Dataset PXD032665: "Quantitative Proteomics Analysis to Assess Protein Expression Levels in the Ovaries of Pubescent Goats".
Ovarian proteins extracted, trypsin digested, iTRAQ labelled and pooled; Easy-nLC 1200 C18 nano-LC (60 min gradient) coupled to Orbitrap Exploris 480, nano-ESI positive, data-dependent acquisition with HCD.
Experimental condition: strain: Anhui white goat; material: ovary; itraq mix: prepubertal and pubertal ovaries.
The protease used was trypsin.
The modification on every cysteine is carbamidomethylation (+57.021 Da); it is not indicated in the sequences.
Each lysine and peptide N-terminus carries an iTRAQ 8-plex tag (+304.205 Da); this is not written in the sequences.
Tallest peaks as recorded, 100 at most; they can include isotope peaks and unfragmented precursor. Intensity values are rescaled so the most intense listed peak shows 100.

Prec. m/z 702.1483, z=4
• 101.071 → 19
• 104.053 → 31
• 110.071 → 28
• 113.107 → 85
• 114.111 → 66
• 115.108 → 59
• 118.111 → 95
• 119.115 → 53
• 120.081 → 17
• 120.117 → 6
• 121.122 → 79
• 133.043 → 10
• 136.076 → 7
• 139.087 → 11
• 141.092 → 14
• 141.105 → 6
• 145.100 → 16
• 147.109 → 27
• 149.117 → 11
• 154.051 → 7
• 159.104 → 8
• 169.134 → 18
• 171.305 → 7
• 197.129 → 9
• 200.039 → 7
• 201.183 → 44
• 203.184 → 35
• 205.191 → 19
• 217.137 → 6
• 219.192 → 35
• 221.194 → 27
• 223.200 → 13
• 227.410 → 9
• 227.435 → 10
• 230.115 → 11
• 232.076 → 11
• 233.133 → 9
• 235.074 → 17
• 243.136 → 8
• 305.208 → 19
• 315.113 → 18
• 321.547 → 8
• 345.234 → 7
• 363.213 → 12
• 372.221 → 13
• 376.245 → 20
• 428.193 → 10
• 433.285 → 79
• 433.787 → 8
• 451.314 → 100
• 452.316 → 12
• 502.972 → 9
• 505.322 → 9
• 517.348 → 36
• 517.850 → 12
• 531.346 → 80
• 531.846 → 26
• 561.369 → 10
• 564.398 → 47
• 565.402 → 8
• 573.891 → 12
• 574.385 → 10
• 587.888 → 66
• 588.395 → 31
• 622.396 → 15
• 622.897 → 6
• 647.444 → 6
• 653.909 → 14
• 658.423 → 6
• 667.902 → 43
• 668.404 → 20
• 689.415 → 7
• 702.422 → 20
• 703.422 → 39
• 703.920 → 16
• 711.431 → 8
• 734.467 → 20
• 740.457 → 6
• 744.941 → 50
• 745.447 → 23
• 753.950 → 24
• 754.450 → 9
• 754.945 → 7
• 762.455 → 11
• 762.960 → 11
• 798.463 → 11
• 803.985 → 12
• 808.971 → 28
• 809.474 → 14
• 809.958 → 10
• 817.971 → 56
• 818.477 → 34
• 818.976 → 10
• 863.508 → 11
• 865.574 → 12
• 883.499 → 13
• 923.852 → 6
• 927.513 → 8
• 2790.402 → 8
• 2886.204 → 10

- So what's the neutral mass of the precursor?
  The calculation (m/z − 1.00728) × 4 returns 2804.564 Da.

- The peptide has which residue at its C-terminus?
  The residue is lysine (K).

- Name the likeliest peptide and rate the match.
  1. AGKPVICATQMLESM[Oxidation]IK, probability 99%

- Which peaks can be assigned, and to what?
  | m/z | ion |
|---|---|
| 451.314 | y1 |
| 118.111 | reporter |
| 113.107 | reporter |
| 531.346 | b5++ |
| 121.122 | reporter |
| 433.285 | b3++ |
| 114.111 | reporter |
| 587.888 | b6++ |
| 115.108 | reporter |
| 817.971 | b10++ |
| 119.115 | reporter |
| 744.941 | b9-H2O++ |
| 564.398 | y2 |
| 667.902 | b7++ |
| 818.477 | b10++ isotope |
| 104.053 | immonium M |
| 588.395 | b6++ isotope |
| 808.971 | b10-H2O++ |
| 531.846 | b5++ isotope |
| 753.950 | b9++ |
| 745.447 | b9-H2O++ isotope |
| 376.245 | b1 |
| 734.467 | y4-CH4SO |
| 668.404 | b7++ isotope |
| 305.208 | intact tag |
| 101.071 | immonium Q |
| 169.134 | int PV-CO |
| 235.074 | int SM[Oxidation] |
| 809.474 | b10-H2O++ isotope |
| 883.499 | b11++ |
| 865.574 | b3 |
| 452.316 | y1 isotope |
| 798.463 | y4 |
| 863.508 | y5-CH4SO |
| 818.976 | b10++ 2nd isotope |
| 133.043 | immonium C(cam) |
| 197.129 | int PV |
| 754.450 | b9++ isotope |
| 565.402 | y2 isotope |
| 433.787 | b3++ isotope |
| 711.431 | y3 |
| 927.513 | y5 |
| 754.945 | b9++ 2nd isotope |
| 120.117 | reporter |

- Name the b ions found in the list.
  b1, b3, b5, b6, b7, b9, b10 and b11.

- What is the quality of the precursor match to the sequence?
  Referenced to the computed m/z of 702.1505, the error is -3.2 ppm.